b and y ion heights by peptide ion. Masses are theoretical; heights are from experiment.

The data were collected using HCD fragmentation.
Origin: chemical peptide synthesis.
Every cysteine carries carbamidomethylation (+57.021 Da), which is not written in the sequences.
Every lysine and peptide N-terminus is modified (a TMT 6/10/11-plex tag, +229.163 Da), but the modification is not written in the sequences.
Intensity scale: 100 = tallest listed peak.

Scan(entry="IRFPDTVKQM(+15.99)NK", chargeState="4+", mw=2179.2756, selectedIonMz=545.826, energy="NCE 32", peak_list=[
    (250.181,9,"b2(2+)"),
    (429.755,100,"b5(2+)"),
    (561.839,9,"y5(2+)"),
    (661.897,36,"y7(2+)")
])

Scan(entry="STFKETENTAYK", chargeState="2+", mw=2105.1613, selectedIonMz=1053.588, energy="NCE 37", peak_list=[
    (317.202,18,"b1"),
    (376.276,100,"y1"),
    (418.250,21,"b2"),
    (539.339,59,"y2"),
    (565.318,15,"b3"),
    (610.376,32,"y3"),
    (711.424,24,"y4"),
    (748.904,17,"b9(2+)"),
    (784.422,19,"b10(2+)"),
    (825.467,32,"y5"),
    (895.490,11,"y11(2+)"),
    (922.576,36,"b4"),
    (954.509,11,"y6"),
    (1051.619,40,"b5"),
    (1055.557,32,"y7"),
    (1184.600,16,"y8"),
    (1281.709,18,"b7"),
    (1395.752,14,"b8"),
    (1496.800,15,"b9")
])

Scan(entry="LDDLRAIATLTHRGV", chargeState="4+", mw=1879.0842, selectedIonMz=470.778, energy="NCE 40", peak_list=[
    (118.086,2,"y1"),
    (234.638,19,"y4(2+)"),
    (285.161,13,"y5(2+)"),
    (331.209,20,"y3"),
    (341.703,2,"y6(2+)"),
    (343.254,17,"b1"),
    (421.750,24,"b5(2+)"),
    (457.269,30,"b6(2+)"),
    (458.281,27,"b2"),
    (468.268,63,"y4"),
    (513.811,33,"b7(2+)"),
    (549.329,46,"b8(2+)"),
    (569.315,85,"y5"),
    (573.308,100,"b3"),
    (599.853,25,"b9(2+)"),
    (656.395,3,"b10(2+)"),
    (682.399,15,"y6"),
    (686.392,4,"b4"),
    (783.447,5,"y7"),
    (854.484,4,"y8")
])